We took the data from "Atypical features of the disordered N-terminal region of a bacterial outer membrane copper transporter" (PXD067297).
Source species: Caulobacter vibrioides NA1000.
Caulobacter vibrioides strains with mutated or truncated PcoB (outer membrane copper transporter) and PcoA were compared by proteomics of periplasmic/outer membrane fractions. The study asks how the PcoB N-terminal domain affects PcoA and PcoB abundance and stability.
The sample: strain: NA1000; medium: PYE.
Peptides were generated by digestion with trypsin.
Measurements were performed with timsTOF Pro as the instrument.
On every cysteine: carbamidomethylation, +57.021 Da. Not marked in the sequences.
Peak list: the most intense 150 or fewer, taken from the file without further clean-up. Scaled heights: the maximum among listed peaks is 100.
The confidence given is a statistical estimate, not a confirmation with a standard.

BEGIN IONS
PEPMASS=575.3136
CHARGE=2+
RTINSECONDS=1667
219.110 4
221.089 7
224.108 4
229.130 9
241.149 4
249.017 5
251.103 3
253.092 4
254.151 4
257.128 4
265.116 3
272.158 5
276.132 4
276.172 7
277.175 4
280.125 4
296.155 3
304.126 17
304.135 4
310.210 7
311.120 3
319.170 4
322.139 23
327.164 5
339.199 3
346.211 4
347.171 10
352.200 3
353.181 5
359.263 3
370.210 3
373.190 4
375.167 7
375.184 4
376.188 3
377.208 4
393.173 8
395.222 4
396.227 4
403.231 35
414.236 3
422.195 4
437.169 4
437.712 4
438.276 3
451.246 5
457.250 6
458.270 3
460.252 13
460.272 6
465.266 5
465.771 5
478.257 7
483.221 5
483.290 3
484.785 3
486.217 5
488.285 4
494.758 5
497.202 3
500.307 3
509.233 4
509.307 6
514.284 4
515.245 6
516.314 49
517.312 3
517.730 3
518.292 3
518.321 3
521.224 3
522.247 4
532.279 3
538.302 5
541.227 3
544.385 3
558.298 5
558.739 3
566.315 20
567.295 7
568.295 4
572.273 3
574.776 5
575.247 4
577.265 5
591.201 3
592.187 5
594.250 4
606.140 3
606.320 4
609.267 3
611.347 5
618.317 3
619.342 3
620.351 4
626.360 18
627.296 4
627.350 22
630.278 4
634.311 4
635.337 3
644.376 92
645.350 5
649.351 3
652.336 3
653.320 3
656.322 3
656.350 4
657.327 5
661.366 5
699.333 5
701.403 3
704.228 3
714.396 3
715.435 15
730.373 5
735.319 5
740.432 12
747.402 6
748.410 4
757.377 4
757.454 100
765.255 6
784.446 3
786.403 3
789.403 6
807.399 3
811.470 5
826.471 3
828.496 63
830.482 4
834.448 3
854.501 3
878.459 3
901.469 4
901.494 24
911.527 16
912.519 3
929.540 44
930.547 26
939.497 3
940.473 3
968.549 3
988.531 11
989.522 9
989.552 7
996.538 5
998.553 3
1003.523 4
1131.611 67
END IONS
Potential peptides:
1. GYTALQLGAGAK | 0.99
PTMs: none; Chemical formula: C51H84N14O16; Calculated mass: 1148.6190 Da; Precursor error: -5.5 ppm; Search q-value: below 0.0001; Residues the ladder does not order: G1-Y2, A9-A11
Peak annotations: 221.089 b2, 265.116 internal YT, 304.126 b3-18, 322.139 b3, 346.211 y4, 370.210 internal QLGA, 375.167 b4-18, 393.173 b4, 403.231 y5, 414.236 internal TALQ, 465.266 y10^2+, 465.771 y10^2+ isotope, 516.314 y6, 538.302 y11-17^2+, 566.315 precursor-18^2+, 606.320 a6, 627.350 y7-17, 634.311 b6, 644.376 y7, 730.373 b7-17, 740.432 y8-17, 747.402 b7, 748.410 b7 isotope, 757.454 y8, 786.403 b8-18, 811.470 y9-17, 828.496 y9, 911.527 y10-18, 912.519 y10-17, 929.540 y10, 930.547 y10 isotope, 1003.523 b11